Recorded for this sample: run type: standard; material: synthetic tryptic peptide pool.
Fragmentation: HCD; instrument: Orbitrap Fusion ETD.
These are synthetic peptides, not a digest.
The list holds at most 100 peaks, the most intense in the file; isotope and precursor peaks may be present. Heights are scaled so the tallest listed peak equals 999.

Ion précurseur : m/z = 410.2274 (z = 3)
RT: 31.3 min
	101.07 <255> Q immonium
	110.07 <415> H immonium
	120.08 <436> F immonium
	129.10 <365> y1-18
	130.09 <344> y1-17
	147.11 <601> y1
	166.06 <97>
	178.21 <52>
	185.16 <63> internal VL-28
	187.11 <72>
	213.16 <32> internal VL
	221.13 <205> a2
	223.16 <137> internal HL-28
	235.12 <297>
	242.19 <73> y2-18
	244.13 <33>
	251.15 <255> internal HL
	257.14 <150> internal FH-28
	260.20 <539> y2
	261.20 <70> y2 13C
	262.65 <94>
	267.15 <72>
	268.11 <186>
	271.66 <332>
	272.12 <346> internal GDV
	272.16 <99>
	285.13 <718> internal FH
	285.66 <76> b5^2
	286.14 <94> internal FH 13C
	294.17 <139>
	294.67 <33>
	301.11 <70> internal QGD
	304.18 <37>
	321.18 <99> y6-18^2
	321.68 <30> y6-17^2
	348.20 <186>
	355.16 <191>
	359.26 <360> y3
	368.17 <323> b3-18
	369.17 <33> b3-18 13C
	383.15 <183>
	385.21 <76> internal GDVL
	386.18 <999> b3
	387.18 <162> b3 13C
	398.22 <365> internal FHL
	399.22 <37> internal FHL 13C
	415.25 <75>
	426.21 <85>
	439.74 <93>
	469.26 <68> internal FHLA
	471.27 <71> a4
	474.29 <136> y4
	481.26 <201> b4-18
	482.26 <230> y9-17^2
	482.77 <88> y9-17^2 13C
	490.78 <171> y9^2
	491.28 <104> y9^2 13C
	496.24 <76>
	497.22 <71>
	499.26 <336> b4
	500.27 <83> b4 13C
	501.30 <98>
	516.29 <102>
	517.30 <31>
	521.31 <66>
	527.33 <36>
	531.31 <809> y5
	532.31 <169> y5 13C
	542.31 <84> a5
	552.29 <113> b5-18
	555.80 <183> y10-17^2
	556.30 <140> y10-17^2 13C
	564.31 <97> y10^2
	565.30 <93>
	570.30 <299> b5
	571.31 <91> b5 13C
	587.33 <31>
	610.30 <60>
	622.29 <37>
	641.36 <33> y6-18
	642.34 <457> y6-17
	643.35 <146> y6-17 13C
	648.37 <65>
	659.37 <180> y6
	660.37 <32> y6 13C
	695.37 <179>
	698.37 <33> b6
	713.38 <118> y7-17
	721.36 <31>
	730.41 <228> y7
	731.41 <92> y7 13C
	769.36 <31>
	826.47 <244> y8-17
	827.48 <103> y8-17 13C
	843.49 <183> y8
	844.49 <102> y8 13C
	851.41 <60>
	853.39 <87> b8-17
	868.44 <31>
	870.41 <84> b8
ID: TFHLAQGDVLK
Estimated confidence: 0.99
Could also be: none
Mods: none; Matched intensity: 79%; Bonds covered: 10 of 10; Precursor neutral mass: 1227.660 Da; Stretches of unproven order: none